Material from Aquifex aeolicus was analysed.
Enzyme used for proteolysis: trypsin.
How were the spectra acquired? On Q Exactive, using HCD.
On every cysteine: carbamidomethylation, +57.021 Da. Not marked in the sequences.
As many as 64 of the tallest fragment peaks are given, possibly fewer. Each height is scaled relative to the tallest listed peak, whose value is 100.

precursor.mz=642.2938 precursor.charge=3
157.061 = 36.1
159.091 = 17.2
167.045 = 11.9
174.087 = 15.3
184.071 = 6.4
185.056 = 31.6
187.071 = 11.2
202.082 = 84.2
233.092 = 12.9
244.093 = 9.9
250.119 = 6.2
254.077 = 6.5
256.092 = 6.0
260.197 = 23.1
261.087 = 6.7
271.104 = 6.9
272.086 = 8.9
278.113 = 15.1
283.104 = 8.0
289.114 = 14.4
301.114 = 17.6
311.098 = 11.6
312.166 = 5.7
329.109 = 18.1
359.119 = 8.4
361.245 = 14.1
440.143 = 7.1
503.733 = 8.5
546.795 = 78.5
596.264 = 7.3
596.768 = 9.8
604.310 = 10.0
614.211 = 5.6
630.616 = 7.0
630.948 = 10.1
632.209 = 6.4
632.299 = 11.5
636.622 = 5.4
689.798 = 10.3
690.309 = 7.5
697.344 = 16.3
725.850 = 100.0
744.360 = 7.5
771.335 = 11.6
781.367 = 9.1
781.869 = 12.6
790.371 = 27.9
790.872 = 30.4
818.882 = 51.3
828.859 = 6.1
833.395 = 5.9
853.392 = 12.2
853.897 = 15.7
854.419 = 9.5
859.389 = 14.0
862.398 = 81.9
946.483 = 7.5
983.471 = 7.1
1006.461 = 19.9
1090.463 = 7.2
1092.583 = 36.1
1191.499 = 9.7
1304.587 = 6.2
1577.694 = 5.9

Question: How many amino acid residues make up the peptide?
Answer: The peptide is 17 residues long.

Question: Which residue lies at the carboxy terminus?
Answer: Lysine (K)

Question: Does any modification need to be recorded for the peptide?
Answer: Modifications to report: none.

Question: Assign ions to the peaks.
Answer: immonium W 159.09, a2+ 174.09, b2-H2O+ 184.07, b2-NH3+ 185.06, int. GE 187.07, b2+ 202.08, int. GEG 244.09, y2+ 260.20, b3-H2O+ 271.10, b3-NH3+ 272.09, b3+ 289.11, int. GEGG 301.11, b4-NH3+ 329.11, int. GGED 359.12, y3+ 361.25, y8++ 546.80, y9++ 604.31, precursor-NH3+++ 636.62, y11++ 697.34, y12++ 725.85, y13-H2O++ 781.37, y13-H2O++ isotope 781.87, y13++ 790.37, y13++ isotope 790.87, y14++ 818.88, int. PERYWT 833.40, y15-H2O++ 853.39, y15-H2O++ isotope 853.90, y15++ 862.40, y8+ 1092.58

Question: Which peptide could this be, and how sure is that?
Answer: SNSGEGGEDPERYWTIK
Confidence: 99%
Competing matches: n/a

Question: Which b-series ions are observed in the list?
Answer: b2 and b3.

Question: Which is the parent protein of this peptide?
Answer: Glutamate synthase [NADPH] large chain (gltB, O67512), residues 902 to 918.